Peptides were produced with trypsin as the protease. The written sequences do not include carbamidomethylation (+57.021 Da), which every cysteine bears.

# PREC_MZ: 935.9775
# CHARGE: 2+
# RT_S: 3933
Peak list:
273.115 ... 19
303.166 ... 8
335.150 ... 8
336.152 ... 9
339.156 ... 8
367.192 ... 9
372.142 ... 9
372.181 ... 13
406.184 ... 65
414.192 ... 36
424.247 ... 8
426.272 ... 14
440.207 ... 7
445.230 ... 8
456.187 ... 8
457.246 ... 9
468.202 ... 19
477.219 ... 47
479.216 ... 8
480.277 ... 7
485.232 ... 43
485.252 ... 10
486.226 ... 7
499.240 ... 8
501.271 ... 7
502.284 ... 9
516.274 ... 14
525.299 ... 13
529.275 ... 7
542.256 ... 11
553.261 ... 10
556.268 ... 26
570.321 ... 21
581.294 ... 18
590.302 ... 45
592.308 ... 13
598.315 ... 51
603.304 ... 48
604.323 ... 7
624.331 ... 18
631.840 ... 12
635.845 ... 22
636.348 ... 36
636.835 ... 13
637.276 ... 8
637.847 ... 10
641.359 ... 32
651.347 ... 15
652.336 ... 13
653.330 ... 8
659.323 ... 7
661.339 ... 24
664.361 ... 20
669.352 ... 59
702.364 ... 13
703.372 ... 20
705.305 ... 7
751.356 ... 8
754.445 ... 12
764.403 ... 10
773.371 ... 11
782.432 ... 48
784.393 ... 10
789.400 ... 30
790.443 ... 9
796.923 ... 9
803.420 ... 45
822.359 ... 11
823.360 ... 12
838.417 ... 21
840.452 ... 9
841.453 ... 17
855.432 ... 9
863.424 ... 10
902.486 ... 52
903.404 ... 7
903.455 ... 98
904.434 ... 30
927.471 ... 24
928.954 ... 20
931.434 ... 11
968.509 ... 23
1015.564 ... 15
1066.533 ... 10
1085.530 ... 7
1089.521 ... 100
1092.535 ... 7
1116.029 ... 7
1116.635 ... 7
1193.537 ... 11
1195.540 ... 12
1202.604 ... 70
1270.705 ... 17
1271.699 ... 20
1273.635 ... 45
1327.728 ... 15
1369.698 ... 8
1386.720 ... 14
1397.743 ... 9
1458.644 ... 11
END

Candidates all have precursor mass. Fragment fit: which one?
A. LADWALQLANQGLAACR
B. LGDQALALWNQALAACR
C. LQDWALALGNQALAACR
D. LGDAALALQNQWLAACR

LGDQALALWNQALAACR, choice B. b and y ions matched in the spectrum: 5 for A, 17 for B, 8 for C and 5 for D.

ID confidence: 0.99
Peak assignments: y2 at 335.150, y3 at 406.184, b4 at 414.192, b5-17 at 468.202, y4 at 477.219, b5 at 485.232, a6 at 570.321, b6-17 at 581.294, y5 at 590.302, b6 at 598.315, a7 at 641.359, b7-18 at 651.347, b7-17 at 652.336, y6 at 661.339, b7 at 669.352, a8 at 754.445, b8 at 782.432, y7 at 789.400, y8 at 903.455, parent-17(2+) at 927.471, b9 at 968.509, y9 at 1089.521, y10 at 1202.604, y11 at 1273.635, y12-17 at 1369.698, y12 at 1386.720